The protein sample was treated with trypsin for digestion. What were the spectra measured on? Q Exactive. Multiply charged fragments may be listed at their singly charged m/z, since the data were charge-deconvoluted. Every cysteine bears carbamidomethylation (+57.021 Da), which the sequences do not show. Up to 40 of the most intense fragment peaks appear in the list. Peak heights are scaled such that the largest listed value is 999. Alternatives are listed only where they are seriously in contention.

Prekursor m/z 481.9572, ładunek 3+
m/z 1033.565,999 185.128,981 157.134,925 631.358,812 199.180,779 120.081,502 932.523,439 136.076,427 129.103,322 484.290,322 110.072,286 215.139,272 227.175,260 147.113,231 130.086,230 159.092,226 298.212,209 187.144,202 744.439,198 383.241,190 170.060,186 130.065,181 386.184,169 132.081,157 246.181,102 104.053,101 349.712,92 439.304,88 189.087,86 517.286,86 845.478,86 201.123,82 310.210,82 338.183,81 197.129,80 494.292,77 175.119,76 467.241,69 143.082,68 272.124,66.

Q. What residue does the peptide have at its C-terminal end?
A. It is lysine (K).

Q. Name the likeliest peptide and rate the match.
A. IALITSTLFTHVK (0.99)

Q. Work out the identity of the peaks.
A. 147.11 = y1; 246.18 = y2; 383.24 = y3; 484.29 = y4; 631.36 = y5; 744.44 = y6; 845.48 = y7; 932.52 = y8; 1033.57 = y9; 517.29 = y9^2; 185.13 = b2; 298.21 = b3; 129.10 = y1-H2O; 130.09 = y1-NH3; 157.13 = a2; 187.14 = internal IT-CO; 189.09 = internal TS; 197.13 = internal IT-H2O; 199.18 = internal LI-CO; 215.14 = internal IT; 227.18 = internal LI; 338.18 = internal THV; 386.18 = internal FTH; 110.07 = imm. H; 120.08 = imm. F

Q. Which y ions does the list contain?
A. y1, y2, y3, y4, y5, y6, y7, y8 and y9.

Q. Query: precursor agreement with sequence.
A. Calc. m/z 481.9572, error 0.0 ppm.

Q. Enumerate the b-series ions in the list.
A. b2 and b3.

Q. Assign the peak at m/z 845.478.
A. m/z 845.478 is y7: the last 7 residues (TLFTHVK), charge 1+.